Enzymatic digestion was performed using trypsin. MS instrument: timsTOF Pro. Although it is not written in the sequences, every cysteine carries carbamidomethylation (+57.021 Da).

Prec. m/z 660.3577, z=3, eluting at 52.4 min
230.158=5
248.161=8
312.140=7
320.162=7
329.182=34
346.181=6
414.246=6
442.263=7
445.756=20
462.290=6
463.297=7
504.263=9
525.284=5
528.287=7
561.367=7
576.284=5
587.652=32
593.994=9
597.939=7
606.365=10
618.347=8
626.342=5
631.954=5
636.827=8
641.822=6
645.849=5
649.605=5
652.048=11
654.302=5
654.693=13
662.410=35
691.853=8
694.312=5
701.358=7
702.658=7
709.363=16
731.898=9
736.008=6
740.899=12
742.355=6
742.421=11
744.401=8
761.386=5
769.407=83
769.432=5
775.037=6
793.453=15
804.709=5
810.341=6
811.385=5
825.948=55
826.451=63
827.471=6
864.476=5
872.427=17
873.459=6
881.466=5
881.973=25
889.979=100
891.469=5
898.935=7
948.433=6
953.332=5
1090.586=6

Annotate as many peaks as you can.
248.161	y2 +TK
462.290	y4 +TI
561.367	y5 +V
662.410	y6 +T
793.453	y7 +M
445.756	y8^2 +P
740.899	y13^2
769.407	y14^2 +G
825.948	y15^2 +L
889.979	y16^2 +Q
329.182	b3 +SIQ
442.263	b4 +L
742.421	b7 +GSR
731.898	y13-H2O^2
881.466	y16-NH3^2
654.693	precursor-NH3^3
414.246	int LGSR
826.451	y15^2+i

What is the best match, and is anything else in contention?
  SIQLGSRPSYPMTVTITK [very high, 99%]